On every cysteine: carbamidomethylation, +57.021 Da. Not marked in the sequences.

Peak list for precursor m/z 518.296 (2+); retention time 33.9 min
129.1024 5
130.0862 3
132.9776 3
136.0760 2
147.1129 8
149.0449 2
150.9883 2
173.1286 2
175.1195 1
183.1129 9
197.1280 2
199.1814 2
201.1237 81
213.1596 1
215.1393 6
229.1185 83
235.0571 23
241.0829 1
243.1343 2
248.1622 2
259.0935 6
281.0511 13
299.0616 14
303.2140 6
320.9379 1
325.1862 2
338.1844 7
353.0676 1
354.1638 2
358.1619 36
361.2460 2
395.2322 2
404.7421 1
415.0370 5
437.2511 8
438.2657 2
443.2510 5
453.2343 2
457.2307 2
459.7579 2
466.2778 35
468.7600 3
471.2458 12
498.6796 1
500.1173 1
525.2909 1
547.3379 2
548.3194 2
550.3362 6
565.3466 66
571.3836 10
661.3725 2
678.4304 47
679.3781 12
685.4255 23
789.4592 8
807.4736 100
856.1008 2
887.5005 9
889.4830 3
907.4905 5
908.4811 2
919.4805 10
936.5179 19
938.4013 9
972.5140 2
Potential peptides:
1) VEEIVYRK	99%
Modifications: none
Monoisotopic mass: 1034.5760 Da
Backbone bonds with an ion: 7 of 7
Protein's organism: Homo sapiens
Residues whose order the peaks leave open: none
Fragment assignments: [(807.4736, "y6"), (229.1185, "b2"), (201.1237, "a2"), (565.3466, "y4"), (678.4304, "y5"), (358.1619, "b3"), (466.2778, "y3"), (936.5179, "y7"), (471.2458, "b4"), (789.4592, "y6-H2O"), (147.1129, "y1"), (259.0935, "internal EE"), (215.1393, "internal EI-CO"), (303.2140, "y2"), (443.2510, "a4"), (129.1024, "y1-H2O"), (889.4830, "b7"), (468.7600, "y7 2+"), (130.0862, "y1-NH3"), (243.1343, "internal EI"), (136.0760, "Y immonium"), (395.2322, "y6-H2O 2+"), (547.3379, "y4-H2O"), (459.7579, "y7-H2O 2+"), (453.2343, "b4-H2O"), (548.3194, "y4-NH3"), (241.0829, "internal EE-H2O"), (213.1596, "internal IV")]

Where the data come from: Sample from Homo sapiens. Peptides were fragmented with HCD.